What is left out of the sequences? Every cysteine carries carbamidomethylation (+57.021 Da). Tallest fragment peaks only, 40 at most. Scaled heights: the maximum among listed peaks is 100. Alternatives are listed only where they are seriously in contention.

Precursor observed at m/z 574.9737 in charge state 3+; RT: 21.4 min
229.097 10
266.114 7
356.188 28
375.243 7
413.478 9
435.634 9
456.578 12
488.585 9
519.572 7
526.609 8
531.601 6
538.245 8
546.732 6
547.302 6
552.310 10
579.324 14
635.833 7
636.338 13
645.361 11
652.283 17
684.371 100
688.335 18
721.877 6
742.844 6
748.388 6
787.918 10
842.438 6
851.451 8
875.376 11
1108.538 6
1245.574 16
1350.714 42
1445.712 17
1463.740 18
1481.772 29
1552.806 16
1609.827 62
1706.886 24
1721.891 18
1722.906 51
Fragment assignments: y13^2+ (684.371) | y16 (1609.827) | prec (1722.906) | y13-NH3 (1350.714) | y14 (1481.772) | b4 (356.188) | b15 (1463.740) | b15-H2O (1445.712) | y15 (1552.806) | y5 (645.361) | y12^2+ (635.833)
Best candidate: IGANPNANGGVIRNDLK
Reliability: 0.90
Other candidates: nothing close
Formula: C72H123N25O24 | Calculated monoisotopic mass: 1721.9173 Da | Matched intensity: 56% | Cleavages seen: 7 of 16 | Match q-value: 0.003 | Precursor neutral mass: 1721.899 Da

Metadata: The peptides result from digestion with trypsin.